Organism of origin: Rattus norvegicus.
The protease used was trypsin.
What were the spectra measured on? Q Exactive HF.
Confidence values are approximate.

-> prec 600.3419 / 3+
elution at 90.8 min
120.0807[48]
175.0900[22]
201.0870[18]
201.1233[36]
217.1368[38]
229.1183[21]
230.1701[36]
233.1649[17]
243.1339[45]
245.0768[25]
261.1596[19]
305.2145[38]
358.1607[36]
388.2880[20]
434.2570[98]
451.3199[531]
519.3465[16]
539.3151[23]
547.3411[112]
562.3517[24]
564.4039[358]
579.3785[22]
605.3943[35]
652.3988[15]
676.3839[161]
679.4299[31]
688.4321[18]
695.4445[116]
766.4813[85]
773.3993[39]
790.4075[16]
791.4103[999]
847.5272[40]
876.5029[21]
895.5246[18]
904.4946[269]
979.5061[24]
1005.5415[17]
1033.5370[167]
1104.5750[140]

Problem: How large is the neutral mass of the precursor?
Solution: The m/z less the proton mass (1.00728), all multiplied by 3, is 1798.004 Da.

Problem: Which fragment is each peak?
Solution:
internal EA	201.0870
internal DL-CO	201.1233
internal DL	229.1183
internal LE	243.1339
internal ED	245.0768
whole tag	305.2145
internal LED	358.1607
b1	434.2570
y1	451.3199
a2	519.3465
b2	547.3411
y2	564.4039
b3	676.3839
y3	695.4445
y4	766.4813
b4-H2O	773.3993
b4	791.4103
a5	876.5029
y5	895.5246
b5	904.4946
a6	1005.5415
b6	1033.5370
b7	1104.5750

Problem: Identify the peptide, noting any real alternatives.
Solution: (tmtpro)-ELEDLEAMIK(tmtpro) 99%

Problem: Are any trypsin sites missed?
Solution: The peptide contains none.

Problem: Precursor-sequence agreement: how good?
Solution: The theoretical m/z is 600.3421, which gives an error of -0.3 ppm.